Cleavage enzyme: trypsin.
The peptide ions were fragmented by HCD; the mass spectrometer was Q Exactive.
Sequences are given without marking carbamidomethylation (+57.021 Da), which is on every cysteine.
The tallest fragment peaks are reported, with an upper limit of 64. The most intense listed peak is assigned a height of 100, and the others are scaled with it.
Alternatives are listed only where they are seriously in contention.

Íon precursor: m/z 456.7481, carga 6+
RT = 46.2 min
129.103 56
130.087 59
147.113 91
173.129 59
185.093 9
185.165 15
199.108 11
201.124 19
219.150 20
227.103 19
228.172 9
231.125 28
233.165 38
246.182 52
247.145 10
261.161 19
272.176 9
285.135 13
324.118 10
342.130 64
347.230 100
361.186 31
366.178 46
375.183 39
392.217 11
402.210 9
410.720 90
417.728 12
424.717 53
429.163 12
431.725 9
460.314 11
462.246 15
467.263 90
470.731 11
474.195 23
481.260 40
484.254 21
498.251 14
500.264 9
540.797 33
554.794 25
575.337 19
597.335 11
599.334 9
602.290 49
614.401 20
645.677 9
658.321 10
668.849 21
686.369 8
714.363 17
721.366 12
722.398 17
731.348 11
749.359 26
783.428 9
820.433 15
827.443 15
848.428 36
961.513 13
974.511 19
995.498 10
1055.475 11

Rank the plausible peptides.
SDRDKFVIFLDVKHFSPEDLTVK (confident, 99%)

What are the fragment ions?
y1: 147.113
y2: 246.182
y3: 347.230
y4: 460.314
y5: 575.337
y12 3+: 467.263
b4: 474.195
b5: 602.290
b6: 749.359
b6 2+: 375.183
b7: 848.428
b7 2+: 424.717
b8: 961.513
b8 2+: 481.260
b9 2+: 554.794
b11 2+: 668.849
b16 3+: 645.677
y1-H2O: 129.103
y1-NH3: 130.087
y2-H2O: 228.172
y6-H2O: 686.369
y7-H2O: 783.428
y7-H2O 2+: 392.217
b6-H2O: 731.348
b6-H2O 2+: 366.178
a6: 721.366
a7: 820.433
internal TV-CO: 173.129
internal SP: 185.093
internal PE-CO: 199.108
internal TV: 201.124
internal FV-CO: 219.150
internal PE: 227.103
internal IF-CO: 233.165
internal FV: 247.145
internal IF: 261.161
internal HF: 285.135
internal PED-H2O: 324.118
internal PED: 342.130
internal SPED: 429.163
internal KHFS: 500.264

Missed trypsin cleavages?
The chain stayed uncut after R3, K5 and K13, which makes 3.

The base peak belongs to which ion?
The peak at m/z 347.230 belongs to y3, i.e. the last 3 residues (TVK), charge 1+.

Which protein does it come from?
Alpha-crystallin A chain (CRYAA, P02489), residues 66 to 88.

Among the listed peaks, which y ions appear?
y1, y2, y3, y4, y5 and y12.